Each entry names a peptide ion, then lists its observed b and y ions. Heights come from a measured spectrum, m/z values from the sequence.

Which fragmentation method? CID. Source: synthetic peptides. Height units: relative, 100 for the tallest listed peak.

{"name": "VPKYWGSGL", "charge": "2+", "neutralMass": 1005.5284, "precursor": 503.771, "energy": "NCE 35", "mz": [189.123, 197.128, 325.223, 333.177, 438.224, 454.237, 488.287, 519.256, 674.366, 682.320, 731.388, 810.414, 818.420, 875.441, 907.467], "ab": [3.0, 2.0, 2.0, 2.0, 2.0, 100.0, 3.0, 3.0, 5.0, 3.0, 2.0, 14.0, 4.0, 2.0, 17.0], "annotation": ["y2+", "b2+", "b3+", "y4+", "b8++", "y8++", "b4+", "y5+", "b5+", "y6+", "b6+", "y7+", "b7+", "b8+", "y8+"]}

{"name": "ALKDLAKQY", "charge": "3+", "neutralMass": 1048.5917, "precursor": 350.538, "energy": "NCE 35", "mz": [157.115, 182.081, 185.128, 214.629, 255.140, 271.171, 306.689, 310.140, 428.250, 433.243, 434.766, 438.235, 489.785, 509.272, 541.334, 740.466], "ab": [35.7, 25.0, 25.0, 7.1, 17.9, 14.3, 46.4, 7.1, 17.9, 100.0, 57.1, 64.3, 39.3, 32.2, 21.4, 7.1], "annotation": ["b3++", "y1+", "b2+", "b4++", "y4++", "b5++", "b6++", "y2+", "b4+", "y7++", "b8++", "y3+", "y8++", "y4+", "b5+", "b7+"]}

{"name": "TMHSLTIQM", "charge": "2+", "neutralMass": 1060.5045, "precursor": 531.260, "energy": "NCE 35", "mz": [150.058, 233.095, 278.117, 370.154, 391.201, 392.705, 415.215, 457.186, 480.736, 492.249, 570.270, 671.318, 692.365, 784.402, 829.424, 912.461], "ab": [2.1, 2.1, 40.0, 10.5, 16.8, 11.6, 1.1, 100.0, 1.1, 10.5, 14.7, 25.3, 4.2, 66.3, 3.2, 77.9], "annotation": ["y1+", "b2+", "y2+", "b3+", "y3+", "b7++", "y7++", "b4+", "y8++", "y4+", "b5+", "b6+", "y6+", "b7+", "y7+", "b8+"]}